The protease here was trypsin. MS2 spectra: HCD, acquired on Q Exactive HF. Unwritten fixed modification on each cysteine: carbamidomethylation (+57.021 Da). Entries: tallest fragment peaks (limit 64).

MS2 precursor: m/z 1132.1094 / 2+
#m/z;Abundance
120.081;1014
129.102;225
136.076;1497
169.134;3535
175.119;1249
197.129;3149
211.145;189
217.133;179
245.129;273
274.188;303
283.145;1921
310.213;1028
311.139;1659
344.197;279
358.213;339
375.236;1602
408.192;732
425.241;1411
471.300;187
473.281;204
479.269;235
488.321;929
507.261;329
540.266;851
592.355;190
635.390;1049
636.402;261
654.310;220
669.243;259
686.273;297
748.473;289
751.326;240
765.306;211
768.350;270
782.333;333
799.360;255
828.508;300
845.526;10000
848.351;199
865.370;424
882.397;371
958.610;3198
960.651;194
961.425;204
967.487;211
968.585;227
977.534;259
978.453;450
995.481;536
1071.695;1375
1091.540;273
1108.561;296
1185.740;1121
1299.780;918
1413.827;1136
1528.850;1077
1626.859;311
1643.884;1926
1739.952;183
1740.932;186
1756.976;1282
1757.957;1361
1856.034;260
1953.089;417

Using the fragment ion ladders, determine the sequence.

The precursor ion at m/z 1132.1094 carries charge 2+, so its neutral mass is 2262.204 Da.

y ions, from the C-terminus, starting at water plus a proton (19.018):
y1 175.119: +156.101 = R
y2 274.188: +99.069 = V
y3 375.236: +101.048 = T
y4 488.321: +113.085 = L/I
y5 635.390: +147.069 = F
y6 748.473: +113.083 = L/I
y7 845.526: +97.053 = P
y8 958.610: +113.084 = L/I
y9 1071.695: +113.085 = L/I
y10 1185.740: +114.045 = N
y11 1299.780: +114.040 = N
y12 1413.827: +114.047 = N
y13 1528.850: +115.023 = D
y14 1643.884: +115.034 = D
y15 1756.976: +113.092 = L/I
y16 1856.034: +99.058 = V
y17 1953.089: +97.055 = P
End of the y ladder to MH+: 310.12 = possibly F + Y

The b series is read from the N-terminus and starts from a proton (1.007):
b2 311.139: +310.132 = possibly F + Y
b3 408.192: +97.053 = P
b4 507.261: +99.069 = V

What the steps support is [310.132]PVLDDNNNLLPLFLTVR; they leave the rest open. Leu and Ile weigh the same, so both are written L.

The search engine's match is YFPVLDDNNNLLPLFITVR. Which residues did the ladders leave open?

The gap of 310.132 is YF, calculated 310.132.
Peptide mass: 2262.205 Da (calculated).

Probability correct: 99%
What each peak is: y_7+ 845.526 | internal PV-CO 169.134 | y_8+ 958.610 | internal PV 197.129 | y_14+ 1643.884 | a_2+ 283.145 | b_2+ 311.139 | y_3+ 375.236 | Imm-Y 136.076 | internal PVLD 425.241 | y_9+ 1071.695 | y_15+ 1756.976 | y_1+ 175.119 | y_12+ 1413.827 | y_10+ 1185.740 | y_13+ 1528.850 | y_5+ 635.390 | internal PVL 310.213 | Imm-F 120.081 | y_4+ 488.321 | y_11+ 1299.780 | internal PVLDD 540.266 | b_3+ 408.192 | y_17+ 1953.089 | y_3-NH3+ 358.213 | b_4+ 507.261 | y_14-NH3+ 1626.859 | y_2+ 274.188 | y_7-NH3+ 828.508 | y_6+ 748.473 | internal FPV 344.197 | internal FP 245.129 | y_16+ 1856.034 | a_4+ 479.269 | internal PVLDDN 654.310 | internal LP 211.145 | internal LPLF 471.300 | internal FP-CO 217.133